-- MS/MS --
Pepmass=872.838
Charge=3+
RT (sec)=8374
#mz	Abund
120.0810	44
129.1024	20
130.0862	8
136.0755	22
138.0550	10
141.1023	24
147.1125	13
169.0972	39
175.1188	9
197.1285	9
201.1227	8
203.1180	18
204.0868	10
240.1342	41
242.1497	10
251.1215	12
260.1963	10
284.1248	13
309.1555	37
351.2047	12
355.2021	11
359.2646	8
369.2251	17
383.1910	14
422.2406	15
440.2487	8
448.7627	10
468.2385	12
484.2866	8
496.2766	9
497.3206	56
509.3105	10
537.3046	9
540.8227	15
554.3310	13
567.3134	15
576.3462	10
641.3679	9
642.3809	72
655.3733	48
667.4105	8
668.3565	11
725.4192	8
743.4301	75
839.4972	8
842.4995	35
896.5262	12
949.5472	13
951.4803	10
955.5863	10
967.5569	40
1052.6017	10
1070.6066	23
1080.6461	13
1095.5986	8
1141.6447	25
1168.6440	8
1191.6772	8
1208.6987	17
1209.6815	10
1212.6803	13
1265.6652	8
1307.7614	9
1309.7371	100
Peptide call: VGGINLLTAGALAGVPAAS[Formyl]LVTPADVIK (prob. 90%)
Molecular formula: C118H202N30O36; Calculated monoisotopic mass: 2615.4898 Da; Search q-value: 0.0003; From protein: Electrogenic aspartate/glutamate antiporter SLC25A12, mitochondrial (Slc25a12, Q8BH59); Measured neutral mass: 2615.492 Da
Interpreted peaks: a2 129.10, y1-NH3 130.09, int PA-CO 141.10, y1 147.11, int PA 169.10, int VP 197.13, int VT 201.12, int PAA 240.13, int GAL 242.15, y2 260.20, int PAD 284.12, y3 359.26, int PADV 383.19, int PADVI 496.28, b6-NH3 537.30, b6 554.33, int PAAS[Formyl]LV 567.31, y6 642.38, y13++ 655.37, b7 667.41, y7-H2O 725.42, y7 743.43, b9 839.50, y8 842.50, b10 896.53, b11-H2O 949.55, y9 955.59, b11 967.56, y10-H2O 1052.60, y10 1070.61, b12 1080.65, y11 1141.64, b14-NH3 1191.68, b14 1208.70, y12 1212.68, b15 1307.76, y13 1309.74

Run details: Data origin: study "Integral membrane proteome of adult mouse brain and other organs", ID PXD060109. The origin of the sample is Mus musculus. Experimental condition: genotype: wild type; material: skeletal muscle; extract: integral membrane fraction (carbonate-extracted); time: adult. Protein cleavage by trypsin.